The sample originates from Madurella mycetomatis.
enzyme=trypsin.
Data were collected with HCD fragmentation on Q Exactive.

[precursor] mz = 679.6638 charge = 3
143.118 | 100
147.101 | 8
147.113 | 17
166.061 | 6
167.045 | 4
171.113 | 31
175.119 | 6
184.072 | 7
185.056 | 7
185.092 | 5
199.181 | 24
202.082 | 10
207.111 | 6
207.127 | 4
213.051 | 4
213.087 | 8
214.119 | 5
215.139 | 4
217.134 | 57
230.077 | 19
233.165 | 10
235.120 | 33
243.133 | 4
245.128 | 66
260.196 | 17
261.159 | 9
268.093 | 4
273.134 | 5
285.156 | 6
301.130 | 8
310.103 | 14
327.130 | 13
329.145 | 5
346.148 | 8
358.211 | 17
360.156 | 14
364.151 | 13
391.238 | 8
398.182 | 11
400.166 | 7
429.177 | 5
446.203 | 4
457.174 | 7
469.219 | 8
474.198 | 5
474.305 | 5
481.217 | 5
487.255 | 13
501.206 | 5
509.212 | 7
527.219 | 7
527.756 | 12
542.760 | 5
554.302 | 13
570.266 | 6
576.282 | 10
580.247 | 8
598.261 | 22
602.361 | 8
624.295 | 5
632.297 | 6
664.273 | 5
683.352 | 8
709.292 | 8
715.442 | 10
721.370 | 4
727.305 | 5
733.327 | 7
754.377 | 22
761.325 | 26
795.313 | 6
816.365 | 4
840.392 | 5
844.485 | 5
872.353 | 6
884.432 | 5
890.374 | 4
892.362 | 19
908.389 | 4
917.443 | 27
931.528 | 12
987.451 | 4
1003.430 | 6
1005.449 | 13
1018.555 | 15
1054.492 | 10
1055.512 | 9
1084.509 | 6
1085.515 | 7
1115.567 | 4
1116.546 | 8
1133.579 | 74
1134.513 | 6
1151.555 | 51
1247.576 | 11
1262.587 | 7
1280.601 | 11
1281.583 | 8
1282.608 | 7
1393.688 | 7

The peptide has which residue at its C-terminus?
K = lysine.

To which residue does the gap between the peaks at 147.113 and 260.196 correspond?
Observed difference: 113.083. Matching residue: leucine or isoleucine (L/I). Residue mass: 113.084.

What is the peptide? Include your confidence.
AVNDPFIEPHYAEYMLK
Certainty: confident, 99%
Alternative assignments: none found

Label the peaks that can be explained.
147.113: y1, 260.196: y2, 391.238: y3, 554.302: y4, 754.377: y6, 917.443: y7, 527.756: y8++, 1151.555: y9, 576.282: y9++, 1280.601: y10, 1393.688: y11, 171.113: b2, 285.156: b3, 1262.587: y10-H2O, 143.118: a2, 327.130: NDP internal, 329.145: VND internal, 358.211: PFI internal, 360.156: DPF internal, 364.151: YAE internal, 398.182: PHY internal, 469.219: PHYA internal, 474.198: NDPF internal, 487.255: PFIE internal, 501.206: HYAE internal, 598.261: PHYAE internal, 721.370: PFIEPH internal, 761.325: PHYAEY internal

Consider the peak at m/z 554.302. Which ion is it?
m/z: 554.302 | Ion: y4 | Description: the last 4 residues (YMLK), charge 1+

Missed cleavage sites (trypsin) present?
It has none.